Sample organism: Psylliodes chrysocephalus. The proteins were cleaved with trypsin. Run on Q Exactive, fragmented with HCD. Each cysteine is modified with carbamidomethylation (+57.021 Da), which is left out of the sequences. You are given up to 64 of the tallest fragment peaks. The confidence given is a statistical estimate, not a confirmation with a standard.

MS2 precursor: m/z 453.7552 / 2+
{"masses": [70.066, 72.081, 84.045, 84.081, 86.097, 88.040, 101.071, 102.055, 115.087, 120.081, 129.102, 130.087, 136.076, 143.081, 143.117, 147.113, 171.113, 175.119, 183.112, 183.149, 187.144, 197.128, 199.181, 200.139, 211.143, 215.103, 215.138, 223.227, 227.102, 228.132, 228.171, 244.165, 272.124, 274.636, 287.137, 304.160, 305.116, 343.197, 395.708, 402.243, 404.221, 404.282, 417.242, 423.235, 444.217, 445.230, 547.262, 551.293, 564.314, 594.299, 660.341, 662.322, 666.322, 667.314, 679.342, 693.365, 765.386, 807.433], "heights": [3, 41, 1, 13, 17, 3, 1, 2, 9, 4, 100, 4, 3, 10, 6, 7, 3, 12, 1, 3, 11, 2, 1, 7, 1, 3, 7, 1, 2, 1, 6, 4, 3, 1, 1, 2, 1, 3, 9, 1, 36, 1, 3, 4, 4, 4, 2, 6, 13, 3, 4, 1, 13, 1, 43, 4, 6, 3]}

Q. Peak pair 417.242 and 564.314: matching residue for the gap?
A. Subtraction gives 147.072, which matches the residue mass of phenylalanine (F) (147.068).

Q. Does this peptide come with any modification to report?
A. Negative.

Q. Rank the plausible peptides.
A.
1. VKDFLER, 0.99

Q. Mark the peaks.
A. 72.081 is V immonium | 84.045 is E-H2O immonium | 84.081 is K-NH3 immonium | 86.097 is L/I immonium | 88.040 is D immonium | 102.055 is E immonium | 120.081 is F immonium | 175.119 is y1 | 211.143 is b2-NH3 | 228.171 is b2 | 287.137 is y2-NH3 | 304.160 is y2 | 343.197 is b3 | 395.708 is y6-NH3^2 | 404.221 is y6^2 | 417.242 is y3 | 564.314 is y4 | 679.342 is y5 | 807.433 is y6
Looks chimeric with: AAVDQFTR [z=2] - 143.081 is b2 | 423.235 is y3 | 551.293 is y4 | 666.322 is y5 | 765.386 is y6